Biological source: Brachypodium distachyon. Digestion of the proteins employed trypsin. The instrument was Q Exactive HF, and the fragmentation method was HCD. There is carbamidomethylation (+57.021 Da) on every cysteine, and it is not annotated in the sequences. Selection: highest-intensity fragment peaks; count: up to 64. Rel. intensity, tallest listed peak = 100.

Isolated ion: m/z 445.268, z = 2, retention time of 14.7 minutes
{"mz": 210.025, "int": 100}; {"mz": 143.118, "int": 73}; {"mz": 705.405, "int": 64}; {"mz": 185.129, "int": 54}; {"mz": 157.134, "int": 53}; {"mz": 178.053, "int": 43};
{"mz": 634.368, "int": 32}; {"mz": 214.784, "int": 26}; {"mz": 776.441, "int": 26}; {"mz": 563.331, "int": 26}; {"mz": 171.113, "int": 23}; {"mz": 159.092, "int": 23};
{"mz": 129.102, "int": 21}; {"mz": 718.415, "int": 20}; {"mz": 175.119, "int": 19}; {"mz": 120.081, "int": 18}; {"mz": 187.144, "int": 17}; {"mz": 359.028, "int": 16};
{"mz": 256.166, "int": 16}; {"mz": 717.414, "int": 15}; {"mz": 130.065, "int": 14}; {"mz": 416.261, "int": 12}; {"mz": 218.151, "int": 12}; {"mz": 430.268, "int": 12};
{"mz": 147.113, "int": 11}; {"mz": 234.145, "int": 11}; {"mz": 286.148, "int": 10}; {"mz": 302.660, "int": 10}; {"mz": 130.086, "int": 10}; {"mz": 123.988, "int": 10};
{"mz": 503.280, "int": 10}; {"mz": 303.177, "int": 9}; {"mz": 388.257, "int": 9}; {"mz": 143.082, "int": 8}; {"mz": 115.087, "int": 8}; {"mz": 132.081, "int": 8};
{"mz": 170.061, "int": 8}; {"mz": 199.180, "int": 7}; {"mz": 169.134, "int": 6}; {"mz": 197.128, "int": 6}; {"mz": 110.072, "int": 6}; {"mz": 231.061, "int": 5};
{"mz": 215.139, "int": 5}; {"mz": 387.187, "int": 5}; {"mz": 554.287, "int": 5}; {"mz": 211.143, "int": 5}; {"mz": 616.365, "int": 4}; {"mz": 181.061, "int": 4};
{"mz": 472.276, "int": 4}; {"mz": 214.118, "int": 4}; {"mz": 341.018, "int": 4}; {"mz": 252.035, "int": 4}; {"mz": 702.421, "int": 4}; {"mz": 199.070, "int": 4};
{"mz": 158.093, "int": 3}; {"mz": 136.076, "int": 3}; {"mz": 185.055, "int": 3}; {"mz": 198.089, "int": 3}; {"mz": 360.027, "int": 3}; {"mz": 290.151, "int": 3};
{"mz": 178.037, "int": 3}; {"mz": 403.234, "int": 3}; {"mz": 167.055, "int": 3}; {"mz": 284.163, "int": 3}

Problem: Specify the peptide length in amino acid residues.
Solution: Residues: 8.

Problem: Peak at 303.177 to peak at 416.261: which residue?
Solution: The interval measures 113.084 and matches leucine or isoleucine (L/I), residue mass 113.084.

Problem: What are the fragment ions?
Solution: y6 at 705.405, b2 at 185.129, a2 at 157.134, y5 at 634.368, y7 at 776.441, y4 at 563.331, y1 at 175.119, imm. F at 120.081, b3 at 256.166, y3 at 416.261, y2-NH3 at 286.148, y2 at 303.177, internal-AAA at 214.118, y1-NH3 at 158.093, internal-AAF at 290.151, internal-AAFI at 403.234

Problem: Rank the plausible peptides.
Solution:
- LAAAFIQR (confidence 99%)

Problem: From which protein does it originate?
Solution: aspartate transaminase (LOC100831644, I1IDH8), residues 162 to 169.